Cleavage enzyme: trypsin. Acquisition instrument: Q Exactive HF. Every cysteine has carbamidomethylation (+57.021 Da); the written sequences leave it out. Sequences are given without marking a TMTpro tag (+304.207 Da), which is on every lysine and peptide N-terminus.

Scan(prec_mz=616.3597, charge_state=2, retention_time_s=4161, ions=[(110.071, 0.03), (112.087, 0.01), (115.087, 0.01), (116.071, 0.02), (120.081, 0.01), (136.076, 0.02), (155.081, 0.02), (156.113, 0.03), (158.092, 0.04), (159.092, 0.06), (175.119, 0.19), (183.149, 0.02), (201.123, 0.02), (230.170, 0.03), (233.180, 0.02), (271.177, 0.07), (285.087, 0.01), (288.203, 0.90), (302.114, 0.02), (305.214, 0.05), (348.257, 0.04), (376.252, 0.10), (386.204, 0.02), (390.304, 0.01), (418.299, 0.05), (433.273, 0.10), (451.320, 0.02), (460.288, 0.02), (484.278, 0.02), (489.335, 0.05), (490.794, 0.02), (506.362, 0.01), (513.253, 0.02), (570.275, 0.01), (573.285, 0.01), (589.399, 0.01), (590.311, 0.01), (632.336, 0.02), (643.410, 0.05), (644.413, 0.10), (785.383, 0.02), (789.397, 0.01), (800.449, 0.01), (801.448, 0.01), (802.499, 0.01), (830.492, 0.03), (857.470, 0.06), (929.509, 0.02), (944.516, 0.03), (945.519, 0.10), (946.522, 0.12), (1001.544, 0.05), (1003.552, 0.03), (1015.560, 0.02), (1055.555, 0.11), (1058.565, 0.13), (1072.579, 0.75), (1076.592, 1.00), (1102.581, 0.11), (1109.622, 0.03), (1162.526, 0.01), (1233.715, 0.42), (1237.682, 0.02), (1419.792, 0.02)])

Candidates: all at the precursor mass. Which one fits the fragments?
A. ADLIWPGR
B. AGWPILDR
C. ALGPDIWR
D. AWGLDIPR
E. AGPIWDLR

Candidate E: AGPIWDLR. Looking at matched b and y ions, we get 2 for A, 3 for B, 4 for C, 2 for D and 6 for E.

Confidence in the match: 0.99
Peak annotations:
112.087	immonium R-NH3
158.092	y1-NH3
159.092	immonium W
175.119	y1
271.177	y2-NH3
288.203	y2
305.214	intact tag
348.257	a1
376.252	b1
386.204	y3-NH3
433.273	b2
643.410	b4
944.516	b6